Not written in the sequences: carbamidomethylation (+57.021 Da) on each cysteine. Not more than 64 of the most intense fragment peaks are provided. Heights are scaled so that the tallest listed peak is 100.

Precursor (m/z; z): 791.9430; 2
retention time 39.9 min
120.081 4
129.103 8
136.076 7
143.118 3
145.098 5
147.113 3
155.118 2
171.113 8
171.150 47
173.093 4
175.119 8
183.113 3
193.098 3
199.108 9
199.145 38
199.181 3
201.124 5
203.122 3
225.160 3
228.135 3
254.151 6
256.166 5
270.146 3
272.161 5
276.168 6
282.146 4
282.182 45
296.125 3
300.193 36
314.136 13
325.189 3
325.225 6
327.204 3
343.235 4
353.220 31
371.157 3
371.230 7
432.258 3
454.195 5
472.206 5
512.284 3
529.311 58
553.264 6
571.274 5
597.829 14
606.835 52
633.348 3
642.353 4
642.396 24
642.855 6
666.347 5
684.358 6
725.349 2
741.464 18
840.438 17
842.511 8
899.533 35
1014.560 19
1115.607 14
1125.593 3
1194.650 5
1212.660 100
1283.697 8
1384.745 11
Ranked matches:
* VVTAPTDGTVLPGVTR (confidence 99%)
Theoretical neutral mass: 1581.8726 Da | Matched intensity: 88% | Cleavages seen: 13 of 15 | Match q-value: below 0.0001 | Precursor neutral mass: 1581.871 Da | Order taken from the database: G13-V14
Peak identities: TA-CO internal 145.098; PT-CO internal 171.113; a2 171.150; TA internal 173.093; y1 175.119; VT-H2O internal 183.113; PT internal 199.108; b2 199.145; VT internal 201.124; PGV internal 254.151; TAP internal 270.146; VTA internal 272.161; y2 276.168; b3-H2O 282.182; PTD-H2O internal 296.125; b3 300.193; PTD internal 314.136; a4 343.235; b4-H2O 353.220; PTDG internal 371.157; b4 371.230; y4 432.258; PTDGT internal 472.206; y5-NH3 512.284; y5 529.311; PTDGTV internal 571.274; y12-H2O++ 597.829; y12++ 606.835; y13-H2O++ 633.348; y13++ 642.353; y6 642.396; y13++ isotope 642.855; b7-H2O 666.347; b7 684.358; y7 741.464; y8 842.511; y9 899.533; y10 1014.560; y11 1115.607; y12-H2O 1194.650; y12 1212.660; y13 1283.697; y14 1384.745

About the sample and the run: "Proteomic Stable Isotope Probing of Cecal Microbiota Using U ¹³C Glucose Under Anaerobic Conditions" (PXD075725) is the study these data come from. The sample: organism: mouse cecal microbiota; treatment: 100% U-13C glucose labelling; medium: deoxygenated M9 medium with 0.3 g/L sodium thioglycolate; setting: anaerobic incubation. Proteolysis was carried out with trypsin. The fragmentation method was HCD, and the measurements were made on Orbitrap Fusion Lumos.